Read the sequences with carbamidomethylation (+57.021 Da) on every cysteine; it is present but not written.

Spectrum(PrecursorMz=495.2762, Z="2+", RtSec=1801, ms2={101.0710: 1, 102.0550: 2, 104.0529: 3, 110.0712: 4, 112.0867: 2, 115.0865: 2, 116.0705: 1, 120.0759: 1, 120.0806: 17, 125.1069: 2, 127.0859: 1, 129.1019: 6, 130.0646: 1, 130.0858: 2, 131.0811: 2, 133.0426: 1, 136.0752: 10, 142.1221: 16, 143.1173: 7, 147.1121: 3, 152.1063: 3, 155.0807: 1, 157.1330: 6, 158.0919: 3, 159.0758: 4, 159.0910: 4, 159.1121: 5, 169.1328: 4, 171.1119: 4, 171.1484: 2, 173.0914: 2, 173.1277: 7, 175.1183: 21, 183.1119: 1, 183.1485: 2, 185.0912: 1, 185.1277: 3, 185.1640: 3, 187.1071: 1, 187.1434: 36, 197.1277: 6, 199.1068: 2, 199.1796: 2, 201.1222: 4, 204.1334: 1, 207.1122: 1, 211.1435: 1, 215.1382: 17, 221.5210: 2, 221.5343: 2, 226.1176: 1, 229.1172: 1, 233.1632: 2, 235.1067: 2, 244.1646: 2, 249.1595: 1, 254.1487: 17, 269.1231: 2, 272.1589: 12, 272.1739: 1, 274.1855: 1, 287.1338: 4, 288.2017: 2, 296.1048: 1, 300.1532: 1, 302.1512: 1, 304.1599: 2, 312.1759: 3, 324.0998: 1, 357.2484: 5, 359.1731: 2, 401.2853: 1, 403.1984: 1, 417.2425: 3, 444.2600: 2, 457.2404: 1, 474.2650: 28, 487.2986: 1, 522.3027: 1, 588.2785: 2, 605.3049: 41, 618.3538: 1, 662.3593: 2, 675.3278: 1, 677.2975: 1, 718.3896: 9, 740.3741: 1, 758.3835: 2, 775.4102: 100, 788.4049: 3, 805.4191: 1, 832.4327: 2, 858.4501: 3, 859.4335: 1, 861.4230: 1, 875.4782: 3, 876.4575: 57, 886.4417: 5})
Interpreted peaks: 775.4102 -> y7, 876.4575 -> y8, 605.3049 -> y5, 187.1434 -> a2, 474.2650 -> y4, 175.1183 -> y1, 215.1382 -> b2, 254.1487 -> b3-H2O, 272.1589 -> b3, 718.3896 -> y6, 143.1173 -> int GL-CO, 197.1277 -> b2-H2O, 287.1338 -> y2-NH3, 159.0758 -> int TG, 171.1119 -> int GL, 104.0529 -> Imm-M, 158.0919 -> y1-NH3, 417.2425 -> y3, 858.4501 -> y8-H2O, 244.1646 -> a3, 758.3835 -> y7-NH3, 112.0867 -> Imm-R-NH3, 304.1599 -> y2, 588.2785 -> y5-NH3, 102.0550 -> Imm-E, 359.1731 -> int GLMG, 131.0811 -> int TG-CO, 302.1512 -> int GLM, 859.4335 -> y8-NH3, 403.1984 -> int TGLM, 457.2404 -> y4-NH3, 300.1532 -> int GIE
Best hit: ITGLMGIER (0.99)
Calculated monoisotopic mass: 988.5376 Da
Error: +0.3 ppm
Share of listed intensity explained: 69%
Bond coverage: 8 of 8
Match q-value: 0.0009

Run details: Protease used: trypsin.